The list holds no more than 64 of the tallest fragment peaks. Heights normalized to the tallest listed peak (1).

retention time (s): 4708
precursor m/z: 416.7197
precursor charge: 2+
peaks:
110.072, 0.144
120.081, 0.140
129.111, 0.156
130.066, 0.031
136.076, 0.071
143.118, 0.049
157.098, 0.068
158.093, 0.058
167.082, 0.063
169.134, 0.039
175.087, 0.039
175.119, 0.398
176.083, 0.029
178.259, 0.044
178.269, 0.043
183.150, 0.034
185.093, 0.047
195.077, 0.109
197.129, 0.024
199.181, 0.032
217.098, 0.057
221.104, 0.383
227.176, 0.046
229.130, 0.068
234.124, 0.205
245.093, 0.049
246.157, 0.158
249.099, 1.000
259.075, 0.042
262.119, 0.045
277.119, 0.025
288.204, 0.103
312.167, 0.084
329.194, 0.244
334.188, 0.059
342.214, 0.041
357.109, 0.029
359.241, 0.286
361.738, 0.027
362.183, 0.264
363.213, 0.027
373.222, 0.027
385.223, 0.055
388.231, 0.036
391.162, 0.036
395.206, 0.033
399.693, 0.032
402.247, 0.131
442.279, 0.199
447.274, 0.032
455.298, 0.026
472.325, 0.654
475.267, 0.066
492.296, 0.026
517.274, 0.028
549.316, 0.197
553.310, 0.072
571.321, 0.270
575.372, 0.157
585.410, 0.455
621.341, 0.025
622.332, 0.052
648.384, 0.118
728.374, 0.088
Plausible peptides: {"NFELPGR": "very likely, 90%"}
Calculated monoisotopic mass: 831.4239 Da
Error: +1.1 ppm
Cleavages seen: 4 of 6
Neutral mass: 831.425 Da
Order not fixed by the main ion series: N1-F2, P5-G6
Fragment annotation:
- y1, 175.12
- y3, 329.19
- y4, 442.28
- y5, 571.32
- b2, 262.12
- b3, 391.16
- y1-17, 158.09
- y3-17, 312.17
- y5-18, 553.31
- b2-17, 245.09
- a2, 234.12
- immonium F, 120.08

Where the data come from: Sampled organism(s): Rhizobium etli CFN 42. The sample: strain: CFN42; material: free-living cells; setting: free-living culture; time: 6 h growth; medium: minimal medium with ammonium chloride and succinate. Peptides were generated by digestion with trypsin. Tandem mass spectra were obtained on LTQ by means of HCD fragmentation.